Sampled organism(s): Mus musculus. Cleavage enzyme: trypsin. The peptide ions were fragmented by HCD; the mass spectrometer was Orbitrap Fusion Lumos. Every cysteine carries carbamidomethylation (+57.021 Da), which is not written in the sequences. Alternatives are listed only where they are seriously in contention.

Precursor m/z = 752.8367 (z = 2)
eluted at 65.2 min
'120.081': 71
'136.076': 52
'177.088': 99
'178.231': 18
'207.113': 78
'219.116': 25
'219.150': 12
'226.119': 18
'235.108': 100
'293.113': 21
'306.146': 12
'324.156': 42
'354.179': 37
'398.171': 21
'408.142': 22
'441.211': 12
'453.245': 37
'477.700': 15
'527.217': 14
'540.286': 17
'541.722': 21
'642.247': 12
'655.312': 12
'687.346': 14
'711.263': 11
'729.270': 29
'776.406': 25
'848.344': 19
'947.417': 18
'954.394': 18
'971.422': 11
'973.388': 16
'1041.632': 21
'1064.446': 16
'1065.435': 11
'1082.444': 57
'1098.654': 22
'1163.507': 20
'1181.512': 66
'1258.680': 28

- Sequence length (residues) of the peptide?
  13 residues.

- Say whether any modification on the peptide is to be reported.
  Negative.

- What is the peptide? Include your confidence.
  AYYEDSPQQVFSA
Reliability: confident
Lower-ranked matches: -

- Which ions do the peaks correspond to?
  * 120.08 = imm. F
* 136.08 = imm. Y
* 177.09 = y2+
* 207.11 = a2+
* 226.12 = PQ internal
* 235.11 = b2+
* 293.11 = YE internal
* 306.15 = y3-H2O+
* 324.16 = y3+
* 354.18 = PQQ internal
* 398.17 = b3+
* 408.14 = YED internal
* 441.21 = SPQQ internal
* 453.25 = PQQV internal
* 527.22 = b4+
* 642.25 = b5+
* 687.35 = PQQVFS internal
* 711.26 = b6-H2O+
* 729.27 = b6+
* 776.41 = y7+
* 954.39 = b8+
* 1064.45 = b9-H2O+
* 1065.44 = b9-NH3+
* 1082.44 = b9+
* 1163.51 = b10-H2O+
* 1181.51 = b10+

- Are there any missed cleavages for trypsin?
  None.

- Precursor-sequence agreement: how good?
  With a calculated m/z of 752.8332, the error comes to +4.7 ppm.

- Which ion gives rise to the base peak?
  The identity of the m/z 235.108 peak is b2+: the first 2 residues (AY), charge 1+.

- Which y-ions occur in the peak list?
  y2, y3 and y7.